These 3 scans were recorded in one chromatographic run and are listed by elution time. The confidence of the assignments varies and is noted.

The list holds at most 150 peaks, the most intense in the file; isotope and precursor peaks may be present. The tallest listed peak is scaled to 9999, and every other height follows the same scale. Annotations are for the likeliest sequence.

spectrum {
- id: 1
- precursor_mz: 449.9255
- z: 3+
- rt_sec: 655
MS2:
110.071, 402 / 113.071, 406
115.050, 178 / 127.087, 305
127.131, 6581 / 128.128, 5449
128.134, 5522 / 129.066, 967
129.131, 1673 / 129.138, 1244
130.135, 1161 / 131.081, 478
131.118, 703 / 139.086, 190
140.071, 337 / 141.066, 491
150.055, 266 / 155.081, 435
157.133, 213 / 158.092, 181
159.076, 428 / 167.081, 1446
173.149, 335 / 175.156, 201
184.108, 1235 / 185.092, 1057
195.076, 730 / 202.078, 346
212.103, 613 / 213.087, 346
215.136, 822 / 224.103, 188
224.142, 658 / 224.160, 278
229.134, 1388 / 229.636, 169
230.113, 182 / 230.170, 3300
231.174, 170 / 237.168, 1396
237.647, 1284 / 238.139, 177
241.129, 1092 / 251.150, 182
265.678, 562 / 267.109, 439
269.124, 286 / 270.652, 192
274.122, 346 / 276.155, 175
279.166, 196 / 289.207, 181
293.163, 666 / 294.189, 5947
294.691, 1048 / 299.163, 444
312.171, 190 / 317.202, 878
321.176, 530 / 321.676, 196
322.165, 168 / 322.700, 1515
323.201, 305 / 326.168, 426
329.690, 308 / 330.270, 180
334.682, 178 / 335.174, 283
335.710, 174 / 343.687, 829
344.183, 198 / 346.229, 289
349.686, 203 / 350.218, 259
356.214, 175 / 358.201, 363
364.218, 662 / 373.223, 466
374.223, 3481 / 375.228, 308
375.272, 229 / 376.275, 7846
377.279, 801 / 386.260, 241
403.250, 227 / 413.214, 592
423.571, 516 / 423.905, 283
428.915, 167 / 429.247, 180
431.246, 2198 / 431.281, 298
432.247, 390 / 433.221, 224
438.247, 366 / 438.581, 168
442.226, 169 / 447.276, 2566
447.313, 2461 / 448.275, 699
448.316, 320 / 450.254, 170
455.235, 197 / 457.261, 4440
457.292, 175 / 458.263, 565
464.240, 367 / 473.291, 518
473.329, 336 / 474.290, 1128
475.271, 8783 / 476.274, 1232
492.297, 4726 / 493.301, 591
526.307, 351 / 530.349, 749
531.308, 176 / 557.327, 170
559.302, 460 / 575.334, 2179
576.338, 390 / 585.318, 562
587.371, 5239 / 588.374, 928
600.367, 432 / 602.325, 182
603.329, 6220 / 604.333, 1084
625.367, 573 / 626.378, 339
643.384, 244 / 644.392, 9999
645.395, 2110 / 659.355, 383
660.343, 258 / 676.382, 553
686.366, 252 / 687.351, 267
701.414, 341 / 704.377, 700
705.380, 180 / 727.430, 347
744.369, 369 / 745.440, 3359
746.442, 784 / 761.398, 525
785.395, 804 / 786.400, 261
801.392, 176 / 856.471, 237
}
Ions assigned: y1 = 376.275, y2 = 447.313, y2 2+ = 224.160, y3 = 530.349, y3 2+ = 265.678, y4 = 587.371, y4 2+ = 294.189, y5 = 644.392, y5 2+ = 322.700, y6 = 745.440, y6 2+ = 373.223, b1 = 317.202, b2 = 374.223, b3 = 475.271, b4 = 603.329, b5 = 704.377, b6 = 761.398, y5-H2O = 626.378, y6-H2O = 727.430, y6-H2O 2+ = 364.218, y7-NH3 = 856.471, b2-H2O = 356.214, b3-H2O = 457.261, b4-H2O = 585.318, b5-H2O = 686.366, b5-NH3 = 687.351, b6-NH3 = 744.369, b7-NH3 = 801.392, a1 = 289.207, a2 = 346.229, a3 = 447.276, a4 = 575.334, a5 = 676.382, internal-GT(-h2o)-CO = 113.071, internal-GG = 115.050, internal-T(-h2o)A-CO = 127.087, internal-GT-CO = 131.081, internal-GT(-h2o) = 141.066, internal-T(-h2o)A = 155.081, internal-GT = 159.076, internal-GT(-h2o)A = 212.103, internal-TQ = 230.113, internal-GGT(-h2o)A = 269.124, whole tag = 230.170, tag reporter = 127.131, tag reporter = 128.128, tag reporter = 128.134, tag reporter = 129.131, tag reporter = 129.138, tag reporter = 130.135, whole tag isotope = 231.174, y4 2+ isotope = 294.691, y5 2+ isotope = 323.201, b2 isotope = 375.228, y1 isotope = 377.279, a3 isotope = 448.275, y2 isotope = 448.316, b3-H2O isotope = 458.263, b3 isotope = 476.274, a4 isotope = 576.338, y4 isotope = 588.374, b4 isotope = 604.333, y5 isotope = 645.395, b5 isotope = 705.380, y6 isotope = 746.442
Leading candidate: (tmt)-SGTQTGGT(-h2o)AK(tmt) (probable, 90%)

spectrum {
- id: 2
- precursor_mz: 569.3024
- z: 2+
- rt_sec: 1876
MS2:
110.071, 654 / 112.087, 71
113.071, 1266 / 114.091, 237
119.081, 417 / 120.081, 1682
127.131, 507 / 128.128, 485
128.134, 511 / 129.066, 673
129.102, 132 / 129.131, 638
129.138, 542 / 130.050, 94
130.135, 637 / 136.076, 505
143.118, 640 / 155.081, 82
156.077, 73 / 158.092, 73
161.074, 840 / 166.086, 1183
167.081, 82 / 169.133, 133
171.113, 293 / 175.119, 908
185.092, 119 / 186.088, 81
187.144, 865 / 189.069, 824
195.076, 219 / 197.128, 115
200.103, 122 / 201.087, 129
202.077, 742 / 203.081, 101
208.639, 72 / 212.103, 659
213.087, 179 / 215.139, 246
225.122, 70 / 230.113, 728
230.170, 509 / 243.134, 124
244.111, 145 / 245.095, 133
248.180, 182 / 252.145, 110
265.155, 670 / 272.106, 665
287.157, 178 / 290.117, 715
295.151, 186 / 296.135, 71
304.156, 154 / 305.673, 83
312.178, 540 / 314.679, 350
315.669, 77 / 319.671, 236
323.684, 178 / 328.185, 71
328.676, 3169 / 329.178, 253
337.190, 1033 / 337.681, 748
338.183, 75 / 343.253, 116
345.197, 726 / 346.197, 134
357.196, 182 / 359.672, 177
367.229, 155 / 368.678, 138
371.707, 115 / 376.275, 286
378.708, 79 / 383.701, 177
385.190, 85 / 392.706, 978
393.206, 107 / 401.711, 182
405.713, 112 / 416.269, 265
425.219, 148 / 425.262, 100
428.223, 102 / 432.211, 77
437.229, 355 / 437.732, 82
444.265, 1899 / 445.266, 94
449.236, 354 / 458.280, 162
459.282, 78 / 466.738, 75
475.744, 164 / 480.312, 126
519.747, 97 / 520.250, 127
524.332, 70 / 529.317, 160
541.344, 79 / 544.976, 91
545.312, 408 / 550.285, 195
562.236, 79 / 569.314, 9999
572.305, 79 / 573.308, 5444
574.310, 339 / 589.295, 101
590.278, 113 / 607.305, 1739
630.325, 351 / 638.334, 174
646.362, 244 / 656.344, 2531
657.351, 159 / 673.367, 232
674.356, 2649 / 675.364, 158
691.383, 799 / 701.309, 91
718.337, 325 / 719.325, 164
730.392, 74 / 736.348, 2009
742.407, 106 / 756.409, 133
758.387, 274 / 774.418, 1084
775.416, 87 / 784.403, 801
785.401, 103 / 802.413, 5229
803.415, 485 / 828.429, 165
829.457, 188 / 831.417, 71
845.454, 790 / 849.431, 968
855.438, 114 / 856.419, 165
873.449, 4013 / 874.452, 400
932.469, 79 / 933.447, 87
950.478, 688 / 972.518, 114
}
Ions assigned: y1 = 166.086, y2 = 265.155, b1 = 345.197, b2 = 444.265, b3 = 573.308, b4 = 674.356, b5 = 802.413, b6 = 873.449, b7 = 972.518, b4-H2O = 656.344, b5-H2O = 784.403, b6-H2O = 855.438, b6-NH3 = 856.419, a2 = 416.269, a3 = 545.312, a4 = 646.362, a5 = 774.418, a6 = 845.454, internal-AV-CO = 143.118, internal-AV = 171.113, internal-QA = 200.103, internal-TQ-H2O = 212.103, internal-TQ = 230.113, Imm-F = 120.081, whole tag = 230.170, tag reporter = 127.131, tag reporter = 128.128, tag reporter = 128.134, tag reporter = 129.131, tag reporter = 129.138, tag reporter = 130.135, b1 isotope = 346.197, b2 isotope = 445.266, b3 isotope = 574.310, b4-H2O isotope = 657.351, b4 isotope = 675.364, a5 isotope = 775.416, b5-H2O isotope = 785.401, b5 isotope = 803.415, b6 isotope = 874.452
Leading candidate: (tmt)-DVETQAVF (confident, 99%)

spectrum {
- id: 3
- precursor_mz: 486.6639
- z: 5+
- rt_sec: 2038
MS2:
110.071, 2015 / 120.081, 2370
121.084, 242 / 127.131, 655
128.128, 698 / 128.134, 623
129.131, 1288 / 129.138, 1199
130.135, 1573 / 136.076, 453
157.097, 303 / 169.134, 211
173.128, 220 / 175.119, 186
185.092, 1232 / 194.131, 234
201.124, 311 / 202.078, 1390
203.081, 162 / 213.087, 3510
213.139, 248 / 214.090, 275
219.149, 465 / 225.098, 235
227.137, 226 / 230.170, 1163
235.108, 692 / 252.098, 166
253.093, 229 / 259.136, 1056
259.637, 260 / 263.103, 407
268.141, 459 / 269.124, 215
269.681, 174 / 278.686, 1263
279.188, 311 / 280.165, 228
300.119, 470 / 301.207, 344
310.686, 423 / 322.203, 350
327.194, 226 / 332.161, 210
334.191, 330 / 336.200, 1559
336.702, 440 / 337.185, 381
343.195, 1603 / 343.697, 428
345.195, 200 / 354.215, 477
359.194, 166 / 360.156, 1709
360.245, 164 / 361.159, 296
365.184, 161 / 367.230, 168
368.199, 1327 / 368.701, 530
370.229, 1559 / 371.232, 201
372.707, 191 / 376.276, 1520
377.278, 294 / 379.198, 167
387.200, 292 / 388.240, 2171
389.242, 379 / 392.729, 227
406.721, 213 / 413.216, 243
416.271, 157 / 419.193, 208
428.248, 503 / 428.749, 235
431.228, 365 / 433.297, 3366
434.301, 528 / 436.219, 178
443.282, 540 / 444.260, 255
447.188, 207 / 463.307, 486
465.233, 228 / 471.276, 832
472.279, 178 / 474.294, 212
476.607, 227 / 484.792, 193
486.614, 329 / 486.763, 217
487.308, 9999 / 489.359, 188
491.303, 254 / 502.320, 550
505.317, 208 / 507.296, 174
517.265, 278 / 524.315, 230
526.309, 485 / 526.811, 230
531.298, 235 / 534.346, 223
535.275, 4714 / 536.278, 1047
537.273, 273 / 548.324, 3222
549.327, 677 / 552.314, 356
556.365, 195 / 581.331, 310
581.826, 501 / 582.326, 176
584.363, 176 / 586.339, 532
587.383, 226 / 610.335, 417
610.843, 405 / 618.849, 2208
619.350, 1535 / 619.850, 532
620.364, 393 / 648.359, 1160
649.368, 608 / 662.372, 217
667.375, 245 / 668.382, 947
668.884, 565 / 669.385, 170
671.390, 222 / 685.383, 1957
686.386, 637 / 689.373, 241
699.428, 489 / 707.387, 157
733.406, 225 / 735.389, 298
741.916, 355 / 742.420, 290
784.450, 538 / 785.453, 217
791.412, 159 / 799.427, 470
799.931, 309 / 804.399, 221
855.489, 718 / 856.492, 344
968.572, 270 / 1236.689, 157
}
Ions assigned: y1 = 376.276, y2 = 433.297, y4 = 667.375, y4 2+ = 334.191, y8 2+ = 526.309, y10 = 1236.689, y10 2+ = 618.849, y11 2+ = 668.382, y12 2+ = 741.916, y13 2+ = 799.427, b1 = 301.207, b2 = 388.240, b3 = 535.275, b4 = 648.359, b5 = 735.389, y2-NH3 = 416.271, y9-H2O 2+ = 581.331, y9-NH3 2+ = 581.826, y10-NH3 2+ = 610.335, y12-NH3 2+ = 733.406, b2-H2O = 370.229, b3-CH4SO = 471.276, b3-H2O = 517.265, b4-CH4SO = 584.363, b5-CH4SO = 671.390, a2 = 360.245, a4 = 620.364, internal-SPD = 300.119, internal-QTI = 343.195, internal-PDF = 360.156, internal-DFVG = 419.193, internal-SPDF = 447.188, Imm-H = 110.071, Imm-F = 120.081, whole tag = 230.170, tag reporter = 127.131, tag reporter = 128.128, tag reporter = 128.134, tag reporter = 129.131, tag reporter = 129.138, tag reporter = 130.135, Imm-F isotope = 121.084, internal-PDF isotope = 361.159, b2-H2O isotope = 371.232, y1 isotope = 377.278, b2 isotope = 389.242, y2 isotope = 434.301, b3-CH4SO isotope = 472.279, y8 2+ isotope = 526.811, b3 isotope = 536.278, y9-NH3 2+ isotope = 582.326, y10 2+ isotope = 619.350, y10 2+ 2nd isotope = 619.850, b4 isotope = 649.368, y11 2+ isotope = 668.884, y11 2+ 2nd isotope = 669.385, y12 2+ isotope = 742.420, y13 2+ isotope = 799.931
Leading candidate: (tmt)-ASM(ox)ISPDFVGQTIAVHN(-nh3)GK(tmt) (likely, 70%); or other (unlikely, 30%)

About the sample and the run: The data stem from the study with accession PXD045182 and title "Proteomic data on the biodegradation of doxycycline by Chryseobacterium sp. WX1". Sample species: Chryseobacterium sp. P567. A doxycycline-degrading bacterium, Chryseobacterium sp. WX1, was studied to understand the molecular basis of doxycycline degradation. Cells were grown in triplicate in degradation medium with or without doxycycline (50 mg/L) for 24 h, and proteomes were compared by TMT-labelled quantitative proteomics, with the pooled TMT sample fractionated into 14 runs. Sample conditions: strain: WX1; material: cells; time: 24 h; medium: doxycycline degradation medium. Cleaved with trypsin. Peptides were fragmented with HCD and the spectra were recorded on Orbitrap Exploris 480.